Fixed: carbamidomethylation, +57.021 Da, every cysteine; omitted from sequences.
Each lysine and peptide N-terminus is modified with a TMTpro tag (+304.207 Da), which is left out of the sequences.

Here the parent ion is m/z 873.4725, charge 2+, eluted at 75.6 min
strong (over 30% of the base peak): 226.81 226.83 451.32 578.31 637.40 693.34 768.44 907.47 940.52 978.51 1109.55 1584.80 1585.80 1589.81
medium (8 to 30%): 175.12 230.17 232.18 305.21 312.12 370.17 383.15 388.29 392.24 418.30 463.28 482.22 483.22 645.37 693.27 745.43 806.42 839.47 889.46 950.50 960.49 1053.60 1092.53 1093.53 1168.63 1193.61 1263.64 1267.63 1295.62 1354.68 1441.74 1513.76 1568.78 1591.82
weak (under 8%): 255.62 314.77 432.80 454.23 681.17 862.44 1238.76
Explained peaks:
451.32  y1 +K
637.40  y2 +W
768.44  y3 +M
839.47  y4 +A
940.52  y5 +T
1053.60  y6 +I
1168.63  y7 +D
1354.68  y9 +AD
392.24  b1 +S
463.28  b2 +A
578.31  b3 +D
693.34  b4 +D
806.42  b5 +I
907.47  b6 +T
978.51  b7 +A
1109.55  b8 +M
1295.62  b9 +W
889.46  b6-H2O
960.49  b7-H2O
1267.63  a9
305.21  whole tag
Rank 1: SADDITAMWK
Confidence in the match: 99%
Elemental formula: C65[13C]14H126N14[15N]4O23S; Theoretical neutral mass: 1744.9315 Da; Precursor mass error: -0.6 ppm; Matched intensity: 55%; Backbone bonds with an ion: 9 of 9; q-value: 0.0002; Neutral mass: 1744.930 Da; Order not shown by the fragments: none

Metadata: Cleaved with trypsin. The instrument was Orbitrap Fusion Lumos.